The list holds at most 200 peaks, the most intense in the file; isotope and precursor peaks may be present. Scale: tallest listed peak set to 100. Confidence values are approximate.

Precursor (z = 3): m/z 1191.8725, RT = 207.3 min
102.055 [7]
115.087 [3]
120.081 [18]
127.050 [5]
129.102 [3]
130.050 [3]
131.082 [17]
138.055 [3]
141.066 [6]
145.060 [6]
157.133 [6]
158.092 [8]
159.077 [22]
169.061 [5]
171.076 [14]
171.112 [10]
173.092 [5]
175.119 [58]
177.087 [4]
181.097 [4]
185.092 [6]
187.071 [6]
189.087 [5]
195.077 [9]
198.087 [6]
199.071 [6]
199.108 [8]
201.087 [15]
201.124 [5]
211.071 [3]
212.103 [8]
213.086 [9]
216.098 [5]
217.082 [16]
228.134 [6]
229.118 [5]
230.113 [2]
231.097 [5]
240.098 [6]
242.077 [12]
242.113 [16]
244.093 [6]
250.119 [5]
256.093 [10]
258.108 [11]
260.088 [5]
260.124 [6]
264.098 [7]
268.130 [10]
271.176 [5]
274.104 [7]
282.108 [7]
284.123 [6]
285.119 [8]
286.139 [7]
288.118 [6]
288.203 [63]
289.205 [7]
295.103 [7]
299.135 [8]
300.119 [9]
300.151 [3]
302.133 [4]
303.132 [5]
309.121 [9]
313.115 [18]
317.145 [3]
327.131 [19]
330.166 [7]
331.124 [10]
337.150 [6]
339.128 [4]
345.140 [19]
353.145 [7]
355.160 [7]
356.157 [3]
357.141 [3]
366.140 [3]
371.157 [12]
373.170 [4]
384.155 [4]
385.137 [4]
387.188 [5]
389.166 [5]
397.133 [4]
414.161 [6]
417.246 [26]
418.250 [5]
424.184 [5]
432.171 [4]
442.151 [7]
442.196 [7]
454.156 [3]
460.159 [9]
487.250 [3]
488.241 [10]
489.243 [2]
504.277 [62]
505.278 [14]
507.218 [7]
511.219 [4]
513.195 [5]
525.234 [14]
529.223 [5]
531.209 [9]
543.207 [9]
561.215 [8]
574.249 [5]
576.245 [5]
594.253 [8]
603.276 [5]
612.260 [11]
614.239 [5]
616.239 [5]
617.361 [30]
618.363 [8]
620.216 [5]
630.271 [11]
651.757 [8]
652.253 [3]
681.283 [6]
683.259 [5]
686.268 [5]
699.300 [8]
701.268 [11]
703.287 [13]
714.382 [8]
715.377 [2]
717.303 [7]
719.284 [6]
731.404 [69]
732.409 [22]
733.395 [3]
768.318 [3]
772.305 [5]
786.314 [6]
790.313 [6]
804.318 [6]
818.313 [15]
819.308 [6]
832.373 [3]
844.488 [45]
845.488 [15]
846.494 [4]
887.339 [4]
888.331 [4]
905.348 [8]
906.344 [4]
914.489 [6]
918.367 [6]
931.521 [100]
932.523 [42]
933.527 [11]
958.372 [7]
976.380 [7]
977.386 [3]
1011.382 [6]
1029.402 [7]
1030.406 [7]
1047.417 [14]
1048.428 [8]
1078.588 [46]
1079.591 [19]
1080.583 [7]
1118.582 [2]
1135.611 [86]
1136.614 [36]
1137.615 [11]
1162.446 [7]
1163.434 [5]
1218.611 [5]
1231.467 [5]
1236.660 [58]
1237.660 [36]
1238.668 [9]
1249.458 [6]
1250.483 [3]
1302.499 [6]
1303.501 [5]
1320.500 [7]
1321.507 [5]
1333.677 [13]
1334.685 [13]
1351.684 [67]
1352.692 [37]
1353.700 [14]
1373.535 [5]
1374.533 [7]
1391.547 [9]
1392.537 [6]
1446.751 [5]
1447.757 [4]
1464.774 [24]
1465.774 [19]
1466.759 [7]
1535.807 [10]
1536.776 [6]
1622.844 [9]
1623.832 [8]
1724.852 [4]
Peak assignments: y1 +R at 175.119 | y2 +L at 288.203 | y3 +E at 417.246 | y4 +S at 504.277 | y5 +L at 617.361 | y6 +N at 731.404 | y7 +L at 844.488 | y8 +S at 931.521 | y9 +F at 1078.588 | y10 +G at 1135.611 | y11 +T at 1236.660 | y12 +D at 1351.684 | y13 +L at 1464.774 | y14 +A at 1535.807 | y15 +S at 1622.844 | b2 +EG at 187.071 | b3 +A at 258.108 | b4 +S at 345.140 | b5 +P at 442.196 | b7 +TS at 630.271 | b8 +S at 717.303 | b11 +SNE at 1047.417 | b12 +D at 1162.446 | b15 +SAA at 1391.547 | y1-NH3 at 158.092 | y2-NH3 at 271.176 | y4-NH3 at 487.250 | y6-NH3 at 714.382 | y8-NH3 at 914.489 | y10-NH3 at 1118.582 | y12-H2O at 1333.677 | y13-H2O at 1446.751 | b2-H2O at 169.061 | b3-H2O at 240.098 | b4-H2O at 327.131 | b5-H2O at 424.184 | b6-H2O at 525.234 | b7-H2O at 612.260 | b8-H2O at 699.300 | b11-H2O at 1029.402 | b13-H2O at 1231.467 | b14-H2O at 1302.499 | b15-H2O at 1373.535 | b15-NH3 at 1374.533 | a1 at 102.055 | a2 at 159.077 | a3 at 230.113 | a4 at 317.145 | internal GS-H2O at 127.050 | internal GS at 145.060 | internal TS-H2O at 171.076 | internal PT-CO at 171.112 | internal AE-CO at 173.092 | internal PT-H2O at 181.097 | internal SP at 185.092 | internal TS at 189.087 | internal GAS-H2O at 198.087 | internal DT-H2O at 199.071 | internal PT at 199.108 | internal AE at 201.087 | internal SL at 201.124 | internal ET-H2O at 213.086 | internal GAS at 216.098 | internal DT at 217.082 | internal LN at 228.134 | internal LD at 229.118 | internal ET at 231.097 | internal N[Deamidated]GS-H2O at 242.077 | internal TSA-H2O at 242.113 | internal NE at 244.093 | internal DSA-H2O at 256.093 | internal N[Deamidated]GS at 260.088 | internal TSA at 260.124 | internal SPT-H2O at 268.130 | internal DSA at 274.104 | internal AET-H2O at 284.123 | internal SPT at 286.139 | internal SAE at 288.118 | internal AET at 302.133 | internal SNE-H2O at 313.115 | internal LDT at 330.166 | internal SNE at 331.124 | internal SPTS at 373.170 | internal SALD at 387.188 | internal SAET at 389.166 | internal PTSSSN at 574.249 | Imm-F at 120.081 | y2+i at 289.205 | y3+i at 418.250 | y4+i at 505.278 | y5+i at 618.363 | y6+i at 732.409 | y7+i at 845.488 | y7+2i at 846.494 | y8+i at 932.523 | y8+2i at 933.527 | b11-H2O+i at 1030.406 | b11+i at 1048.428 | y9+i at 1079.591 | y10+i at 1136.614 | y10+2i at 1137.615 | y11+i at 1237.660 | y11+2i at 1238.668 | b14-H2O+i at 1303.501 | y12-H2O+i at 1334.685 | y12+i at 1352.692 | y12+2i at 1353.700 | y13-H2O+i at 1447.757 | y13+i at 1465.774
Match: EGASPTSSSNEDSAAN[Deamidated]GSAETSALDTGFSLNLSELR
Confidence: 90%
Alternatives: EGASPTSSSNEDSAANGSAETSALDTGFSLNLSELR with an M+1 precursor 5%
Deamidation and a 13C precursor both add about 1 Da.
Taxon: Homo sapiens
Observed mass: 3572.596 Da
Order not shown by the fragments: E1-G2, T6-S7, S9-E11, S13-A15, N16-T21

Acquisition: The sample derives from Homo sapiens. For digestion, trypsin was used. The experiment used HCD for fragmentation.